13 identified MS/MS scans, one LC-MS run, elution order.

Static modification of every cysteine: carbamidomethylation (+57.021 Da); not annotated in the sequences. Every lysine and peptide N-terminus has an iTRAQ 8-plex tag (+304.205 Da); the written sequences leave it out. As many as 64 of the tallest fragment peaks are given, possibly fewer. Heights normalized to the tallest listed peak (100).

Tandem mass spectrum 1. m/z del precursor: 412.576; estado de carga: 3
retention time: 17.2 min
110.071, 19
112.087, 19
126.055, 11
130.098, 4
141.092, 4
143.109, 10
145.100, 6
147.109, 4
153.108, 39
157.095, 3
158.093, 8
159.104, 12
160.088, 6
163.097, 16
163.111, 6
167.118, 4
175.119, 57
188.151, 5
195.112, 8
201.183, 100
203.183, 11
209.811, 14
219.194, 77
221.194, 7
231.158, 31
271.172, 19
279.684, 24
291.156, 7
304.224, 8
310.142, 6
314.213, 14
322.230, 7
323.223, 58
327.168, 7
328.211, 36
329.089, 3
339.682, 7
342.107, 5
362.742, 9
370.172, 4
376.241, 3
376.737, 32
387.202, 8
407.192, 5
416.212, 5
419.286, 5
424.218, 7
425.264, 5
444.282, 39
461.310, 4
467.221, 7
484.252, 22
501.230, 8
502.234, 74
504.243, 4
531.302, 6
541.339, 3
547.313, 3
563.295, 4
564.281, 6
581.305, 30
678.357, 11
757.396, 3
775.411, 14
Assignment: RPPPPPDR [high]
Share of listed intensity explained: 38%
Fragment matches:
ion	m/z
y1	175.12
y3	387.20
y4	484.25
y5	581.31
y5++	291.16
y6	678.36
y6++	339.68
y7	775.41
b1	461.31
b1++	231.16
b2++	279.68
b3++	328.21
b4++	376.74
b5++	425.26
b7++	531.30
y1-NH3	158.09
y3-NH3	370.17
y4-NH3	467.22
y5-H2O	563.30
y5-NH3	564.28
y7-H2O	757.40
b2-NH3	541.34
b2-NH3++	271.17
internal PPD	310.14
internal PPPD	407.19
internal PPPPD	504.24
Imm-R-NH3	112.09

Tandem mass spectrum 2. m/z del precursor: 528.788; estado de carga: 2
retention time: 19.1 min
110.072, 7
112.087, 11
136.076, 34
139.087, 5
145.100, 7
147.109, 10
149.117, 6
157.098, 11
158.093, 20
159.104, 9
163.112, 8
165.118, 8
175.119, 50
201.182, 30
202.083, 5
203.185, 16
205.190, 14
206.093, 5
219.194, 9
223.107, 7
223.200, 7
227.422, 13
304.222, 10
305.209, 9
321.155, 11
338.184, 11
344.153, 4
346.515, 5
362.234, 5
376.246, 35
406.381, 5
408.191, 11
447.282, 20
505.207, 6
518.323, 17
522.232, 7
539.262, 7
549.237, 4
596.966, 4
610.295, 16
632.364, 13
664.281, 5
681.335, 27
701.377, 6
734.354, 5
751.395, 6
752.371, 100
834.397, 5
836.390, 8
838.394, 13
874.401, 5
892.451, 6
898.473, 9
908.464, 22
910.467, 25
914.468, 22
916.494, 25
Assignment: AAANSYR [high]
Share of listed intensity explained: 38%
Fragment matches:
ion	m/z
y1	175.12
y2	338.18
y4	539.26
y5	610.30
y6	681.34
b1	376.25
b2	447.28
b3	518.32
b4	632.36
y1-NH3	158.09
y2-NH3	321.16
y3-NH3	408.19
y4-NH3	522.23
b5-H2O	701.38
Imm-R-NH3	112.09
Imm-Y	136.08

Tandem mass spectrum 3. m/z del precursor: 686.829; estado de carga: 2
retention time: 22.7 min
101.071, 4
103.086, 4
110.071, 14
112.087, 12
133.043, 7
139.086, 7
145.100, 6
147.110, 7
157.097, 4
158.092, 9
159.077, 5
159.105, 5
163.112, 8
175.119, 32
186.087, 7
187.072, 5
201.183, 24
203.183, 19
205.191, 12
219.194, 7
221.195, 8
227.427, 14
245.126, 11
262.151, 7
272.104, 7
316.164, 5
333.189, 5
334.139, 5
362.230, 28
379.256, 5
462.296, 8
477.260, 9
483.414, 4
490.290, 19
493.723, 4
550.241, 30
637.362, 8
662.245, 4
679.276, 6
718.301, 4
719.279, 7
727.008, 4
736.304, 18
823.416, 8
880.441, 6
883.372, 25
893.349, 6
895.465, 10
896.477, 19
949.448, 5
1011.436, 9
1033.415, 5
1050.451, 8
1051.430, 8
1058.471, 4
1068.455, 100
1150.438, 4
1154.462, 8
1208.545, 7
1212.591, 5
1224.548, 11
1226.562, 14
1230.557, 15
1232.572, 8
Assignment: GQFGEGCASR [high]
Share of listed intensity explained: 39%
Fragment matches:
ion	m/z
y1	175.12
y2	262.15
y3	333.19
y5	550.24
y6	679.28
y7	736.30
y8	883.37
y9	1011.44
b1	362.23
b2	490.29
b3	637.36
b5	823.42
b6	880.44
y1-NH3	158.09
y2-NH3	245.13
y3-NH3	316.16
y6-NH3	662.25
y7-H2O	718.30
y7-NH3	719.28
a2	462.30
internal FGE	334.14
Imm-Q	101.07
Imm-R-NH3	112.09
Imm-C(cam)	133.04

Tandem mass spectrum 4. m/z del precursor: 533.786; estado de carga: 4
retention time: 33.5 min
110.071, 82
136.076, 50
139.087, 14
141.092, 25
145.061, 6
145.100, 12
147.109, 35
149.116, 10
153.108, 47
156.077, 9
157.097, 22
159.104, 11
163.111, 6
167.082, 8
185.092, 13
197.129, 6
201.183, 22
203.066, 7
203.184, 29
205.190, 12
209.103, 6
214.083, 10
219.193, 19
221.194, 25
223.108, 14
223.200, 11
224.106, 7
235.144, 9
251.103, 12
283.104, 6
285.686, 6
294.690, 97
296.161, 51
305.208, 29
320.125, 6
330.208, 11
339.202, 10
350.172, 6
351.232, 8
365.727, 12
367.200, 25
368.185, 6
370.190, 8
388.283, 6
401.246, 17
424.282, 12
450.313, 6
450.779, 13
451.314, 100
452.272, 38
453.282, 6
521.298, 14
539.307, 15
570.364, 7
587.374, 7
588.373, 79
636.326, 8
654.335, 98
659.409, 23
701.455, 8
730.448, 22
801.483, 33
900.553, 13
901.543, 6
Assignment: FSDPSGSSYVAAAHK [high]
Share of listed intensity explained: 59%; From protein: Hydroxysteroid 17-beta dehydrogenase 1 (HSD17B1, A0A8C2P600); Position in protein: 576-590; Protein's organism: Capra hircus
Fragment matches:
ion	m/z
y1	451.31
y2	588.37
y2++	294.69
y3	659.41
y3++	330.21
y4	730.45
y4++	365.73
y5	801.48
y5++	401.25
y6	900.55
y6++	450.78
b2	539.31
b3	654.34
y2-H2O	570.36
b2-H2O	521.30
b3-H2O	636.33
a1	424.28
internal SG	145.06
internal PS-CO	157.10
internal PS-H2O	167.08
internal PS	185.09
internal SD	203.07
internal AH	209.10
Imm-H	110.07
Imm-Y	136.08
whole tag	305.21

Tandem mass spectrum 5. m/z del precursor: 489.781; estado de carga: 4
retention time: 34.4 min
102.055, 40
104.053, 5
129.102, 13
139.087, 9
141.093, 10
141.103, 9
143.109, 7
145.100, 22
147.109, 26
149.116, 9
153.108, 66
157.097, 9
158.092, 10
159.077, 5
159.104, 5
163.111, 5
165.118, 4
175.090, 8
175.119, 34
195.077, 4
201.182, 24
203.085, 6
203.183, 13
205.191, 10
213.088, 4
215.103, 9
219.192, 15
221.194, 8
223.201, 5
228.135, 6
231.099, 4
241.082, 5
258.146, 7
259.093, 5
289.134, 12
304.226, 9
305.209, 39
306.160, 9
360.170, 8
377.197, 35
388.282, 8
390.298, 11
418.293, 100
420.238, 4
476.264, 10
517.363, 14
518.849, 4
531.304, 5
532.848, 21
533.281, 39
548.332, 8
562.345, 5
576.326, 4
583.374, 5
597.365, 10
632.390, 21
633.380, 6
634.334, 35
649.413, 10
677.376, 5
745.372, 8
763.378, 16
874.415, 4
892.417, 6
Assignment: LVDKEETGVAMR [high]
Share of listed intensity explained: 66%
Fragment matches:
ion	m/z
y1	175.12
y2	306.16
y3	377.20
y4	476.26
y5	533.28
y6	634.33
y7	763.38
y8	892.42
b1	418.29
b2	517.36
b3	632.39
b4++	532.85
b5++	597.37
y1-NH3	158.09
y2-NH3	289.13
y3-NH3	360.17
y7-H2O	745.37
y8-H2O	874.42
a1	390.30
internal GV-CO	129.10
internal GV	157.10
internal TG	159.08
internal AM-CO	175.09
internal AM	203.09
internal ET-H2O	213.09
internal VD	215.10
internal GVA	228.14
internal ET	231.10
internal EE-H2O	241.08
internal TGV	258.15
internal EE	259.09
internal DK	548.33
internal KE	562.35
internal DKE	677.38
Imm-E	102.06
Imm-M	104.05
whole tag	305.21

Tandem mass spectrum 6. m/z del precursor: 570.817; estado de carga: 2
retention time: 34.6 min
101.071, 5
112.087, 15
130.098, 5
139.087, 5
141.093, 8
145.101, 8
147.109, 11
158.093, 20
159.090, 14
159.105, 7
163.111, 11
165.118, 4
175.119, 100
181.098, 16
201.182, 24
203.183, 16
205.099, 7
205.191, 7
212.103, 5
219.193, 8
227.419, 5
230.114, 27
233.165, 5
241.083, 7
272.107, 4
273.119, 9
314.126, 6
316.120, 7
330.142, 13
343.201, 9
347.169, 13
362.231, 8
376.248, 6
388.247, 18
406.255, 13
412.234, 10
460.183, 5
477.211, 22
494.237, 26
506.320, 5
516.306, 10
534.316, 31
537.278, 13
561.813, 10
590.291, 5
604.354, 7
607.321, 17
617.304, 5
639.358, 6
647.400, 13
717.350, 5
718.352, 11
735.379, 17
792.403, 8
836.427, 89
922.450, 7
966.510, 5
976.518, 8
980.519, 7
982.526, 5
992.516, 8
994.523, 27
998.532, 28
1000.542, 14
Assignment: TQIFGDR [high]
Share of listed intensity explained: 41%; From protein: Protein argonaute-2 (AGO2, A0A452E3F5); Position in protein: 85-91; Protein's organism: Capra hircus
Fragment matches:
ion	m/z
y1	175.12
y3	347.17
y4	494.24
y5	607.32
y6	735.38
b1	406.26
b2	534.32
b3	647.40
b6	966.51
y1-NH3	158.09
y2-NH3	273.12
y3-NH3	330.14
y4-NH3	477.21
y5-NH3	590.29
y6-NH3	718.35
b2-H2O	516.31
a2	506.32
precursor-H2O++	561.81
Imm-Q	101.07
Imm-R-NH3	112.09

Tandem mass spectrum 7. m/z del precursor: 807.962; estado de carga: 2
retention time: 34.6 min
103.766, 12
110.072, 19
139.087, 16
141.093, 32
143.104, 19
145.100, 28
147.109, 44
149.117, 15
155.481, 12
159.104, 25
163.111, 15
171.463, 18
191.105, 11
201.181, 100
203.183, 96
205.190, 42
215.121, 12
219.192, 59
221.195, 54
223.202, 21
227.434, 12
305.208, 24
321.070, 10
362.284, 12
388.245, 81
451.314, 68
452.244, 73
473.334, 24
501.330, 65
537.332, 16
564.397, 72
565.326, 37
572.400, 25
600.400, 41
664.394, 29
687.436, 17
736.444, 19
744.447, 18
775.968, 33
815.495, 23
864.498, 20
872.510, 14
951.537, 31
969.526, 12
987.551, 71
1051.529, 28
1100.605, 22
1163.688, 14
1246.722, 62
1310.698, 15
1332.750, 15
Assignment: M(+15.99)LVSGAGDIK [fairly high]
Share of listed intensity explained: 36%
Fragment matches:
ion	m/z
y1	451.31
y2	564.40
y4	736.44
y6	864.50
y7	951.54
y9	1163.69
b1	452.24
b2	565.33
b3	664.39
b8	1051.53
b2-CH4SO	501.33
b3-CH4SO	600.40
b5-CH4SO	744.45
b7-CH4SO	872.51
a2	537.33
precursor-CH4SO++	775.97
whole tag	305.21

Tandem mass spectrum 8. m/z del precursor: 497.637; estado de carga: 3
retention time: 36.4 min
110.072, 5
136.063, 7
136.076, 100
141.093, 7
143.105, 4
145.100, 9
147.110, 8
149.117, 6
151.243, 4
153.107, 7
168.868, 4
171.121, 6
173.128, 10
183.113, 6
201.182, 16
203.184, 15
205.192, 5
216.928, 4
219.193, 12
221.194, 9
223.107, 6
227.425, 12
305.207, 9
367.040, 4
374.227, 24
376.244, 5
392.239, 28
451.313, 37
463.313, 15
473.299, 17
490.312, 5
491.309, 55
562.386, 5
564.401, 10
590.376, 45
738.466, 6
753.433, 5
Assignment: SVVYSSLK [high]
Share of listed intensity explained: 60%
Fragment matches:
ion	m/z
y1	451.31
y2	564.40
y4	738.47
b1	392.24
b2	491.31
b3	590.38
b4	753.43
b2-H2O	473.30
a2	463.31
a3	562.39
Imm-Y	136.08

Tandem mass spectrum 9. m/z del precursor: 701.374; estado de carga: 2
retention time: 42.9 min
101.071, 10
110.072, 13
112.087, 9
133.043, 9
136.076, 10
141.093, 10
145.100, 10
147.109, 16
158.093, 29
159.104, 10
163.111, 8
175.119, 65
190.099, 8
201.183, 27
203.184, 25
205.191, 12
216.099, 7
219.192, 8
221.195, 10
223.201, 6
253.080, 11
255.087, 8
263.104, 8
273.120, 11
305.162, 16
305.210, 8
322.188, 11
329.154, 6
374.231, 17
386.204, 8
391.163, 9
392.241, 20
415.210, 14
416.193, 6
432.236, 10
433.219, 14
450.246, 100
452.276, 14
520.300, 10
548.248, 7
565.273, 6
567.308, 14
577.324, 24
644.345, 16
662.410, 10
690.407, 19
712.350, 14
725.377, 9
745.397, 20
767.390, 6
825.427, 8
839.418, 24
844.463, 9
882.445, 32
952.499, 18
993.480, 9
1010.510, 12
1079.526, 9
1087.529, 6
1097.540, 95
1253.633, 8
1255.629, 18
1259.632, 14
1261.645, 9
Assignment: SQGLFDQFR [high]
Share of listed intensity explained: 47%; From protein: BOD1/SHG1 domain-containing protein (A0A452FR00); Position in protein: 61-69; Protein's organism: Capra hircus
Fragment matches:
ion	m/z
y1	175.12
y2	322.19
y3	450.25
y4	565.27
y5	712.35
y6	825.43
y7	882.45
y8	1010.51
b1	392.24
b2	520.30
b3	577.32
b4	690.41
b6	952.50
y1-NH3	158.09
y2-NH3	305.16
y3-H2O	432.24
y3-NH3	433.22
y4-NH3	548.25
y8-NH3	993.48
a4	662.41
internal FD	263.10
internal FDQ	391.16
Imm-Q	101.07
Imm-R-NH3	112.09
whole tag	305.21

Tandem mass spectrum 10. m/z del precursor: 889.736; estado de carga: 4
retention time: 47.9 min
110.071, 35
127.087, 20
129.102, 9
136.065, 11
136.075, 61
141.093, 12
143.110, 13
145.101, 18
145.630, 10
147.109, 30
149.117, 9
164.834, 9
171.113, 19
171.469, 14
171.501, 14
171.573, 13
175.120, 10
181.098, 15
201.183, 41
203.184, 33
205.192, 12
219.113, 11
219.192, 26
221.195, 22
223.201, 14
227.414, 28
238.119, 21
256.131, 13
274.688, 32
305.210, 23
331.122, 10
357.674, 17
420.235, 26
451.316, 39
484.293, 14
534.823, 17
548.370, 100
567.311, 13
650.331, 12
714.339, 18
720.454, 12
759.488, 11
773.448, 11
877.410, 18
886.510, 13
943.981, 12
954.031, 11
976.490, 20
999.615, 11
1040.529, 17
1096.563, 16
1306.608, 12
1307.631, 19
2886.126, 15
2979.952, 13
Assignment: DFM(+15.99)YVSQDPKDQLLLGPTYATPK [fairly high]
Share of listed intensity explained: 39%
Fragment matches:
ion	m/z
y1	451.32
y2	548.37
y2++	274.69
y4	720.45
b1	420.24
b2	567.31
b3	714.34
b4	877.41
b5	976.49
b8	1306.61
b13++	1096.56
internal SQD	331.12
internal QDPK	773.45
internal PKDQLL	999.62
Imm-Y	136.08
whole tag	305.21

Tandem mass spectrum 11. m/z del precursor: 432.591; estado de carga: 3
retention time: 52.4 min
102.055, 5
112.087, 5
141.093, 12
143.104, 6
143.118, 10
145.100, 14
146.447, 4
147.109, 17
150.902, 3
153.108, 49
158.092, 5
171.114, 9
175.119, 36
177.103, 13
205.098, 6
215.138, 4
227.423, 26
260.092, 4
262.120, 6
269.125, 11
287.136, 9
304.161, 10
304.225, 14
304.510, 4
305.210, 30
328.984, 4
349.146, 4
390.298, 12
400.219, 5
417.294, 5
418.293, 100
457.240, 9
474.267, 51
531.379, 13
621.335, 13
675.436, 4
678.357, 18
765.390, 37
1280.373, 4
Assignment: LLSGFGLER [high]
Share of listed intensity explained: 63%
Fragment matches:
ion	m/z
y1	175.12
y2	304.16
y4	474.27
y5	621.34
y6	678.36
y7	765.39
b1	418.29
b2	531.38
b4	675.44
y1-NH3	158.09
y2-NH3	287.14
y3-NH3	400.22
y4-NH3	457.24
a1	390.30
internal GL-CO	143.12
internal GL	171.11
internal GF-CO	177.10
internal GF	205.10
internal GFG	262.12
Imm-E	102.06
Imm-R-NH3	112.09

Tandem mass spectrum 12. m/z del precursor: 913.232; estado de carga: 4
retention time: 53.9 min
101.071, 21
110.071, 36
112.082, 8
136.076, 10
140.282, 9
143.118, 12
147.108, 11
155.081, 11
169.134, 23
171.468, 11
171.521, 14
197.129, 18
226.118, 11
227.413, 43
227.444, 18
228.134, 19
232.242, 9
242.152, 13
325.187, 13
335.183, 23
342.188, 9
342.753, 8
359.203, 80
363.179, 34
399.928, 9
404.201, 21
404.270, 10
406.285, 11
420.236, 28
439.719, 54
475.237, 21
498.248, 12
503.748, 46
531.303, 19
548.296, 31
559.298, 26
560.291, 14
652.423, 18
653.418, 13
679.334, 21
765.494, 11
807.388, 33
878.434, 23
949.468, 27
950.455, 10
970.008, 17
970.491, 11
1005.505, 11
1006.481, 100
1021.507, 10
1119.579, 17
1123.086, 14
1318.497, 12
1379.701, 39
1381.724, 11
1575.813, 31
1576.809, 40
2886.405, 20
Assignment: DQMQAAGLAVVQPVPGAHPVPVYAFSIQDPSR [fairly high]
Share of listed intensity explained: 58%; From protein: Protein PML (PML, A0A8C2P6G4); Position in protein: 434-465; Protein's organism: Capra hircus
Fragment matches:
ion	m/z
y3	359.20
y8++	475.24
y12	1379.70
y14	1575.81
b1	420.24
b2	548.30
b3	679.33
b4	807.39
b5	878.43
b6	949.47
b7	1006.48
b8	1119.58
y21-NH3++	1123.09
internal PG	155.08
internal PV-CO	169.13
internal PV	197.13
internal QP	226.12
internal VQ	228.13
internal VQP	325.19
internal PGAH	363.18
internal PVPGAH	559.30
Imm-Q	101.07
Imm-H	110.07
Imm-Y	136.08
y14 isotope	1576.81

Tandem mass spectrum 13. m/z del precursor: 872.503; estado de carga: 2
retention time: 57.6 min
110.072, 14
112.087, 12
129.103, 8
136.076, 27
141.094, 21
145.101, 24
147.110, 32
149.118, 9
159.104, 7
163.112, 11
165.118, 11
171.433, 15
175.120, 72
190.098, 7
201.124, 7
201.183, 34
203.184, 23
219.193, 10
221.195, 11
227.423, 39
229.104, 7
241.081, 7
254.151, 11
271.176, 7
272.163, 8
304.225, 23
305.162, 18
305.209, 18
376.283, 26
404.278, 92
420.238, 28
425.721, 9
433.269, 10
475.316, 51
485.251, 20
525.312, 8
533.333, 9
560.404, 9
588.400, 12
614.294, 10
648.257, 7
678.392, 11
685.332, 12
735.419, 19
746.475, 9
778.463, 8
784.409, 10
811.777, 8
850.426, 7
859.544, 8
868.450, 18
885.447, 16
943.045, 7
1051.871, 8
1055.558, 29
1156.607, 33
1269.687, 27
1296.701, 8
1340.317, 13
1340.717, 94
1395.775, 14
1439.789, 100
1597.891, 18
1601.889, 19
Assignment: VALTGLTVAEYFR [high]
Share of listed intensity explained: 48%; From protein: ATP synthase subunit beta (ATP5F1B, A0A8C2SEU8); Position in protein: 337-349; Protein's organism: Capra hircus
Fragment matches:
ion	m/z
y1	175.12
y3	485.25
y4	614.29
y5	685.33
y6	784.41
y7	885.45
y9	1055.56
y10	1156.61
y11	1269.69
y12	1340.72
b1	404.28
b2	475.32
b3	588.40
b5	746.48
b6	859.54
y2-NH3	305.16
a1	376.28
a3	560.40
internal TV	201.12
internal LTG-H2O	254.15
internal LTG	272.16
Imm-R-NH3	112.09
Imm-Y	136.08

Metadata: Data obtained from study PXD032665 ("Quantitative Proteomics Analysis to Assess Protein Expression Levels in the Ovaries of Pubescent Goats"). The sample was sourced from Capra hircus. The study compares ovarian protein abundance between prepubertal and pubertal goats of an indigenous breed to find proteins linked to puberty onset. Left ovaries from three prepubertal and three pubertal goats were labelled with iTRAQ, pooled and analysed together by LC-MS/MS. Peptides were produced with trypsin as the protease. Instrument for these spectra: Q Exactive HF.